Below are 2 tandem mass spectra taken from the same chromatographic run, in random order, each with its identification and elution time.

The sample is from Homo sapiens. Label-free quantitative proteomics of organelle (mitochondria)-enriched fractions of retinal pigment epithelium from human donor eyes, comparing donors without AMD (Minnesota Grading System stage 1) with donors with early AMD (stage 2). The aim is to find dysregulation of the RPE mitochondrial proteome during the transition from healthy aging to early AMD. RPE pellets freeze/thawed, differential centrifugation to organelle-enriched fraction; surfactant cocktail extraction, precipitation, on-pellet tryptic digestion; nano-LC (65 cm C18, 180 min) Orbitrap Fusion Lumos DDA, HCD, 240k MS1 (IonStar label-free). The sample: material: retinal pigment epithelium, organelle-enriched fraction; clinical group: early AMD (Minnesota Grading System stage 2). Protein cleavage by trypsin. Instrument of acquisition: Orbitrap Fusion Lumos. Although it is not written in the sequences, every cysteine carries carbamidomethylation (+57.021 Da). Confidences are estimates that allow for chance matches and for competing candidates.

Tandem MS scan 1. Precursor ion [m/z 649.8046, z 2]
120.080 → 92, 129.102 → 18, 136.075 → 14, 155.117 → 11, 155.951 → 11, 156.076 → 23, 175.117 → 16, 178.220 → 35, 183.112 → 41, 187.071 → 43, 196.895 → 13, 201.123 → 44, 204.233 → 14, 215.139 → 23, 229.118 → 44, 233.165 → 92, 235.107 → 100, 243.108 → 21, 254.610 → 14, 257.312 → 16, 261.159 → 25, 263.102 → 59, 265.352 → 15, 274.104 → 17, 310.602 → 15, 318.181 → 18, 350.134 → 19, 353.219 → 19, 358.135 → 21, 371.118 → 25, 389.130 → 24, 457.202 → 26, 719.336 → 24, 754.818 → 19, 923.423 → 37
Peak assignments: 156.076 = y1+ | 243.108 = y2+ | 358.135 = y3+ | 457.202 = y4+ | 719.336 = y6+ | 923.423 = y8+ | 263.102 = b2+ | 235.107 = a2+ | 318.181 = int(FLG) | 120.080 = Imm-F | 136.075 = Imm-Y
First choice: DFLGFYVVDSH
Conf.: secure, 99%
Other contenders: none
Retention time: 126.8 min

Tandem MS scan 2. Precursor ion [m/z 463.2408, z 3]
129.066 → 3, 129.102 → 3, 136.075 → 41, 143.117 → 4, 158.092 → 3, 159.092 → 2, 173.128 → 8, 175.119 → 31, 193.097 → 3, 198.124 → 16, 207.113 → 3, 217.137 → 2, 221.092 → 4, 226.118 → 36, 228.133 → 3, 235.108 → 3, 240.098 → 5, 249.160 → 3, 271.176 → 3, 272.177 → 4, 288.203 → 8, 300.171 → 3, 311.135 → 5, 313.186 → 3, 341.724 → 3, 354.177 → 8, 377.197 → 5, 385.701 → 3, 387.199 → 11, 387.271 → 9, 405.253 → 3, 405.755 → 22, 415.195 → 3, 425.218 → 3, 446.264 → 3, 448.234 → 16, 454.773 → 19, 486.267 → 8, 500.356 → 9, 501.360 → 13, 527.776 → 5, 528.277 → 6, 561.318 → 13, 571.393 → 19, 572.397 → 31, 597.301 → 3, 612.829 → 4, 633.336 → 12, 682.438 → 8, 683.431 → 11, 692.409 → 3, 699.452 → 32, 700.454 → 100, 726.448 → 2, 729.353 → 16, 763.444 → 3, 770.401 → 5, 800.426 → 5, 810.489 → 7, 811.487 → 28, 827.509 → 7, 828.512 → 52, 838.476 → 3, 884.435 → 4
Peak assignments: 175.119 = y1+ | 387.199 = y3+ | 486.267 = y4+ | 633.336 = y5+ | 770.401 = y6+ | 385.701 = y6++ | 884.435 = y7+ | 527.776 = y9++ | 612.829 = y11++ | 221.092 = b2+ | 158.092 = y1-NH3+ | 193.097 = a2+ | 136.075 = Imm-Y | 528.277 = y9++ isotope
First choice: YGLGLNHFVPDR
Conf.: secure, 99%
Other contenders: none
Retention time: 69.2 min